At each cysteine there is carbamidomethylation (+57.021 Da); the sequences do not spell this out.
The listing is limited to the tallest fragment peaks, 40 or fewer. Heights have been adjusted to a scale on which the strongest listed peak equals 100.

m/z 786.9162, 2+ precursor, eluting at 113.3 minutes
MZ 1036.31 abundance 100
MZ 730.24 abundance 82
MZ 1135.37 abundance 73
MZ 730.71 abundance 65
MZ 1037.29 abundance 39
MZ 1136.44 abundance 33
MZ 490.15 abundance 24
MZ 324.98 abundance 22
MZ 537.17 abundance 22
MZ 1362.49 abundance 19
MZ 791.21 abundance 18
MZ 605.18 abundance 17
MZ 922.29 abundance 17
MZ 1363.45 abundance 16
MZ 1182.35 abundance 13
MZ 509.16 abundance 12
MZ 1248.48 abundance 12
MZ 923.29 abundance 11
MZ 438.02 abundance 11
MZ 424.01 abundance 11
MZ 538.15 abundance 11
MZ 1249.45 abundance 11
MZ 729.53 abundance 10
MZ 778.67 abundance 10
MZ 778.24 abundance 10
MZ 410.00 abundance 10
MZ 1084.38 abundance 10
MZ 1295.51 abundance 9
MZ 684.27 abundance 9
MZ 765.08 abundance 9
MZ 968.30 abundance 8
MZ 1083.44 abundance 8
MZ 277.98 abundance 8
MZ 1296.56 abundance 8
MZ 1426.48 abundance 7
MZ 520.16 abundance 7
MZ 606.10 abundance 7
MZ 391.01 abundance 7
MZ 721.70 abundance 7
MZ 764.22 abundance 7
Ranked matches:
1. LPNLVNMWDVIMK: near certain, 99%
Elemental formula: C72H117N17O18S2; Calculated mass: 1571.8204 Da; Mass error: -1.6 ppm; Intensity explained: 81%; Order not fixed by the main ion series: none
Interpreted peaks:
ion	m/z
y2	277.98
b3	324.98
y3	391.01
a4	410.00
b4	438.02
y4	490.15
a5	509.16
b5-NH3	520.16
b5	537.17
y5	605.18
y5 iso1	606.10
y12^2	730.24
b7-H2O	764.22
y6	791.21
y7	922.29
y7 iso1	923.29
b8	968.30
y8	1036.31
y8 iso1	1037.29
b9	1083.44
y9	1135.37
y9 iso1	1136.44
b10	1182.35
y10	1248.48
y10 iso1	1249.45
b11	1295.51
b11 iso1	1296.56
y11	1362.49
y11 iso1	1363.45
b12	1426.48

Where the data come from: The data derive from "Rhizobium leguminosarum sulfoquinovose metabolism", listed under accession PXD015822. Organism(s): Rhizobium cf. leguminosarum. Conditions of this sample: material: whole cell lysate; treatment: sulfoquinovose. The peptides result from digestion with trypsin. MS2 spectra: CID, acquired on LTQ Orbitrap Elite. Expect fragment mass errors of up to 0.5 m/z.